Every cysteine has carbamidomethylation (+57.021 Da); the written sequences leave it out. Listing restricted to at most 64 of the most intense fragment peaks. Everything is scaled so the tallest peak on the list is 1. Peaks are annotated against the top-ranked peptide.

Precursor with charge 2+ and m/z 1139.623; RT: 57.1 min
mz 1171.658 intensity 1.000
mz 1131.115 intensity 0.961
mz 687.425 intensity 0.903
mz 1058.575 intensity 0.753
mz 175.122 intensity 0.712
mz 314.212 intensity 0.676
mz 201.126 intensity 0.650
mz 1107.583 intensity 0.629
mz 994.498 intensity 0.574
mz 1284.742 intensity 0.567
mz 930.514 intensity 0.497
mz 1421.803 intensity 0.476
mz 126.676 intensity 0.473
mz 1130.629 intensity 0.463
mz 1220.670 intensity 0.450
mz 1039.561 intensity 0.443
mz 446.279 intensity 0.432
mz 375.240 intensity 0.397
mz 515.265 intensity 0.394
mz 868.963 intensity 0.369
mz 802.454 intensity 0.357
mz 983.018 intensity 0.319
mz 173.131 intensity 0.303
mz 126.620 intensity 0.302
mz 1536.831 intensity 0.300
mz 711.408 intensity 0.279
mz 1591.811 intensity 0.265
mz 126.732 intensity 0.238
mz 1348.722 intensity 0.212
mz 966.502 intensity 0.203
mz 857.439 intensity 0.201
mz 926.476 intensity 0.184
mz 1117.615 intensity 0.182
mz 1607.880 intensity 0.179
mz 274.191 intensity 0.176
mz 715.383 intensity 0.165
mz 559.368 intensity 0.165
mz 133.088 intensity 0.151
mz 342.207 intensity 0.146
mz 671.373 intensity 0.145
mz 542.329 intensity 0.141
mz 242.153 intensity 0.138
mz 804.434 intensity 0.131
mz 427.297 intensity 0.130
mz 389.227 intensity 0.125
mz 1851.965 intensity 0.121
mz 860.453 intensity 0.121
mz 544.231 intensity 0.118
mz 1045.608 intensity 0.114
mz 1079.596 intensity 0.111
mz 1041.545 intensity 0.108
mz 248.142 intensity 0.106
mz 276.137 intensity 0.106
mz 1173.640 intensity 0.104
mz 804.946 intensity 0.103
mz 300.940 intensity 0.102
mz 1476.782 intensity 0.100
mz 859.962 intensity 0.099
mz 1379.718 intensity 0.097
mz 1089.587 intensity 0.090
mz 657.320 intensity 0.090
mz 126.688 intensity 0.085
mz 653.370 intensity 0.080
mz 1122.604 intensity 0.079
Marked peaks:
mz,ion
1171.66,y10
1131.12,precursor-NH3^2
687.43,y6
1058.58,y9
175.12,y1
314.21,b3
201.13,b2
1107.58,b10
994.50,b9
1284.74,y11
930.51,y8
1421.80,y12
1220.67,b11
1039.56,y18^2
446.28,y4
375.24,y3
868.96,y15^2
802.45,y7
983.02,y17^2
173.13,a2
1536.83,y13
711.41,y12^2
1591.81,b14
1348.72,b12
966.50,a9
857.44,b8
926.48,y16^2
1607.88,y14
274.19,y2
559.37,y5
342.21,int(ILD)
671.37,b6
542.33,b5
242.15,int(LQ)
804.43,y14^2
427.30,b4
860.45,y15-NH3^2
1041.55,y9-NH3
1476.78,b13
859.96,y15-H2O^2
Assignment: TVILDEADHLLQQDQLATVR, 99%
Mods: none
Calculated mass: 2277.1965 Da
Matched intensity: 79%
Bond coverage: 18 of 19
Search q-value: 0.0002
Residues the ladder does not order: T1-V2

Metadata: The sample: material: bacterial cells; medium: meat simulation medium; time: exponential growth phase. Protein digestion was performed with trypsin. Instrument = Q Exactive HF-X; fragmentation = HCD.